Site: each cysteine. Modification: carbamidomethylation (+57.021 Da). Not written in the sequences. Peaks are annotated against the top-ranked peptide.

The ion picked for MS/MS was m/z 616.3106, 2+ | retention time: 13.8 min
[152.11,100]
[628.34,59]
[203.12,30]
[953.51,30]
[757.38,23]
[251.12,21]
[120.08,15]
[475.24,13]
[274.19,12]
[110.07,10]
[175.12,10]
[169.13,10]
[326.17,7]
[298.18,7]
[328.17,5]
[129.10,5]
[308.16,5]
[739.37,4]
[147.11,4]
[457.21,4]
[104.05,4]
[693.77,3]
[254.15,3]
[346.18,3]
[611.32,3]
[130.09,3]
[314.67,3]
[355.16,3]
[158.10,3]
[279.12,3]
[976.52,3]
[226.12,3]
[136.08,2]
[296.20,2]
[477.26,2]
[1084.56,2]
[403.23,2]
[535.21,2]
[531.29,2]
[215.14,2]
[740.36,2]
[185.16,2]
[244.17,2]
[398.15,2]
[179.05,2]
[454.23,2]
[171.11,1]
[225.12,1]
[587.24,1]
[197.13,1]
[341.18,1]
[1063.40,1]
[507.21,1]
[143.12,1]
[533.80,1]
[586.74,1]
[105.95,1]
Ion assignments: y1 +R at 175.12; y2 +V at 274.19; y3 +E at 403.23; y4 +Q at 531.29; y5 +P at 628.34; y5²⁺ at 314.67; y6 +E at 757.38; y7 +K(cr) at 953.51; y7²⁺ at 477.26; y8 +M at 1084.56; b2 +FM at 279.12; b3 +K(cr) at 475.24; y5-NH3 at 611.32; y6-H2O at 739.37; y6-NH3 at 740.36; a2 at 251.12; int(PQ) at 226.12; int(K(cr)E-CO) at 298.18; int(K(cr)E-H2O) at 308.16; int(K(cr)E) at 326.17; int(MK(cr)) at 328.17; int(EPQ) at 355.16; int(PQEV) at 454.23; int(MK(cr)E) at 457.21; immonium M at 104.05; immonium F at 120.08
Suggested sequence: FMK(cr)EPQEVR
Certainty: 0.99
Chemical formula: C55H86N14O16S
Explained intensity: 54%
Bond coverage: 8 of 8
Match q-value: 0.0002
Source protein: ATP-dependent RNA helicase DeaD (deaD, Q8XA87)

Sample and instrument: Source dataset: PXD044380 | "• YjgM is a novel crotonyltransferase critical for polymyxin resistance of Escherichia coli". In terms of species, the sample is from Escherichia coli. Conditions of this sample: material: whole-cell protein; genotype: wild type; extract: crotonyl-lysine peptide enrichment. The digesting enzyme was trypsin. Setup: Q Exactive, HCD.